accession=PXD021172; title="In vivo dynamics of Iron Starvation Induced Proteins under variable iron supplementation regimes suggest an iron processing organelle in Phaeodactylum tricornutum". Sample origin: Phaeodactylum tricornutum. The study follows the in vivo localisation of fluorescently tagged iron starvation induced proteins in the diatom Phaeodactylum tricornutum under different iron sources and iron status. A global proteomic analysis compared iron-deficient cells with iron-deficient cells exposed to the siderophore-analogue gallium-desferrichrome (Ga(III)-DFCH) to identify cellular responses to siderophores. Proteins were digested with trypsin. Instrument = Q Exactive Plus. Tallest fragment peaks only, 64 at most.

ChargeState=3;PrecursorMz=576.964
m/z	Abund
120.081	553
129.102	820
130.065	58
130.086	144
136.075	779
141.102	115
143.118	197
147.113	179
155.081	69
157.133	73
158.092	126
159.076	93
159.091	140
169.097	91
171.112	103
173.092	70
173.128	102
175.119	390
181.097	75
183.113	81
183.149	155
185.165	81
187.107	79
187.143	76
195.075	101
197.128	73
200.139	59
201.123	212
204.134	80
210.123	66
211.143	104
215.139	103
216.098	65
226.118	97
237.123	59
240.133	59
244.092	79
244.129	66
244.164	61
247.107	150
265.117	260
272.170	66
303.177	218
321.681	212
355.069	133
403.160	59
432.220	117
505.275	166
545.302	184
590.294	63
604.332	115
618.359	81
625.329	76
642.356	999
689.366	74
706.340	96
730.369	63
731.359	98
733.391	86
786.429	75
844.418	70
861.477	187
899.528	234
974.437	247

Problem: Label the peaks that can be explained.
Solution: 642.36: y(5) | 175.12: y(1) | 974.44: b(9) | 303.18: y(2) | 321.68: y(5)++ | 545.30: y(4) | 158.09: y(1)-NH3 | 432.22: y(3) | 244.09: b(2) | 625.33: y(5)-NH3 | 216.10: a(2) | 730.37: b(7)

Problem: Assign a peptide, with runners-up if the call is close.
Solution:
  NEKGTSLEDIPLEQR | secure

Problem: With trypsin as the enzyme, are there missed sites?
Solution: After K3; 1 in total.